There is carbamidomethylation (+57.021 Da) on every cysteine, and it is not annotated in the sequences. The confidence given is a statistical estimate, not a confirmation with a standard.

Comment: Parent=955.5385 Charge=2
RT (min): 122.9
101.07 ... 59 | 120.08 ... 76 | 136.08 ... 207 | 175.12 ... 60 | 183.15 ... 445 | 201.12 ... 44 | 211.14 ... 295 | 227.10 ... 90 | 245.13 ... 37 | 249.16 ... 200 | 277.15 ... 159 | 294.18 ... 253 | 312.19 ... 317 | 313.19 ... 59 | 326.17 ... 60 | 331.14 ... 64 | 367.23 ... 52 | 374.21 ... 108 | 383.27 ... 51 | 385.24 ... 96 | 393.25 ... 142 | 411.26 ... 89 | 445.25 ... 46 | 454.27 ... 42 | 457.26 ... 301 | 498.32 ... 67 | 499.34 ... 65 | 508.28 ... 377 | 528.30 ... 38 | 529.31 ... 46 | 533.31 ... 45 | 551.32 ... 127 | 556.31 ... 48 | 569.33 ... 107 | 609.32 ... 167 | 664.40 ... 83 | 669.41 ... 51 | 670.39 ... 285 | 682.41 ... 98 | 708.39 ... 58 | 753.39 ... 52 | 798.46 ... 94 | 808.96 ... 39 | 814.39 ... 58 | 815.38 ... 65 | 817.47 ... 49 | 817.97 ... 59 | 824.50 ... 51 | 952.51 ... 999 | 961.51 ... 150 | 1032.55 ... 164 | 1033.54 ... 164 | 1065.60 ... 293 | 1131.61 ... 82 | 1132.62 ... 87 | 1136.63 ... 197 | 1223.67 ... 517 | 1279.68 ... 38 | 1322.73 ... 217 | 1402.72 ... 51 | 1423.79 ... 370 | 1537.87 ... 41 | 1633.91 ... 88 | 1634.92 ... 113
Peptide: YLPITVSALPFVTPTYK (very high, 99%)
Mods: none
Formula: C94H144N18O24
Error: +1.2 ppm
Explained intensity: 66%
Bonds covered: 11 of 16
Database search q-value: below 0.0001
Order not shown by the fragments: Y1-L2, P10-F11, P14-K17
Peak assignments: 120.08 immonium F; 136.08 immonium Y; 183.15 int LP-CO; 201.12 int TV; 211.14 int LP; 245.13 int PF; 249.16 a2; 277.15 b2; 294.18 int PIT-H2O; 312.19 int PIT; 374.21 b3; 411.26 int PITV; 445.25 int PFVT; 508.28 y4; 533.31 y9(2+); 569.33 int PITVSA; 609.32 y5; 708.39 y6; 817.47 y15(2+); 817.97 y15(2+)+i; 952.51 y8; 1065.60 y9; 1136.63 y10; 1223.67 y11; 1322.73 y12; 1423.79 y13; 1633.91 y15; 1634.92 y15+i
Probably mixed in: MAQLNQQPLGTGPFTFVAYQPDAVIR (3+, m/z 954.83): 175.12 y1; 331.14 b3; 670.39 y6; 814.39 b7; 961.51 y8; 1032.55 y9; 1131.61 y10

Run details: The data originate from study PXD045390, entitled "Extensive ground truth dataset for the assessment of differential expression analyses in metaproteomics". The peptides result from digestion with trypsin. These are HCD spectra acquired on Orbitrap Exploris 480.